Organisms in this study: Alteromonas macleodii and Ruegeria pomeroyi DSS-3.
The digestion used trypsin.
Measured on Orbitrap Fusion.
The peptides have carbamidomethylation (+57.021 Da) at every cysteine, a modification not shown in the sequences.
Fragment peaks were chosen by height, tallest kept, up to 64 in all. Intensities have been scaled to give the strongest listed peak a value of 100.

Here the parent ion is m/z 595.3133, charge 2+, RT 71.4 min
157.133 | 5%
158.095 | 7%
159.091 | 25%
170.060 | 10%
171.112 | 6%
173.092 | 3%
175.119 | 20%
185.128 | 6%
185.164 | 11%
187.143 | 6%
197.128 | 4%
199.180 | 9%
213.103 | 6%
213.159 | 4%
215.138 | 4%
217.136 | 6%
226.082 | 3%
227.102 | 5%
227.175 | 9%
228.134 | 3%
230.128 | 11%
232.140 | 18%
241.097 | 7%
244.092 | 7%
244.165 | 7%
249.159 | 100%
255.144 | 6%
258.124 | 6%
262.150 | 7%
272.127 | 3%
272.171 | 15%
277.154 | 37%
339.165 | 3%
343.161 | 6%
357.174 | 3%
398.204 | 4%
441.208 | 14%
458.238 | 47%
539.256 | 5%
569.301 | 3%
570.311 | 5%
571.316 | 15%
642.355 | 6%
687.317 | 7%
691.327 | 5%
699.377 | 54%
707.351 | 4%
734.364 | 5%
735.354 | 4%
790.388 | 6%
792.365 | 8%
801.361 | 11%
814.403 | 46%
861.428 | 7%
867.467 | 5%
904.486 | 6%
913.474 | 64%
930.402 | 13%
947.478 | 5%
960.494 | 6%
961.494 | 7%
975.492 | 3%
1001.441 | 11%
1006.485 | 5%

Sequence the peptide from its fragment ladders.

Neutral mass 1188.612 Da (precursor m/z 595.3133, 2+).

With water plus a proton (19.018) as the starting point, the y ladder from the C-terminus reads:
y1 175.119: +156.101 = R
y2 232.140: +57.021 = G
y4 458.238: +226.098 = maybe E + P; order not shown
y5 571.316: +113.078 = L/I
y6 642.355: +71.039 = A
y7 699.377: +57.022 = G
y8 814.403: +115.026 = D
y9 913.474: +99.071 = V
Final y -> MH+: 276.15 = maybe L/I + Y; order not shown

That gives {276.15}VDGAL{226.098}GR; these steps do not settle the rest. I and L are not distinguished.

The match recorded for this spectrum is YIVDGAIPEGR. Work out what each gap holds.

The gap of 276.15 is YI, calculated 276.147.
The gap of 226.098 is PE, calculated 226.095.
Calculated mass 1188.614 Da; observed 1188.612 Da.

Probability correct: 0.99
Assignments: 249.16 is a2, 913.47 is y9, 699.38 is y7, 458.24 is y4, 814.40 is y8, 277.15 is b2, 175.12 is y1, 232.14 is y2, 571.32 is y5, 441.21 is y4-NH3, 185.16 is int(IV-CO), 244.09 is int(DGA), 642.36 is y6, 185.13 is int(AI), 343.16 is int(VDGA), 157.13 is int(AI-CO), 227.10 is int(PE), 213.16 is int(IV), 357.17 is int(DGAI)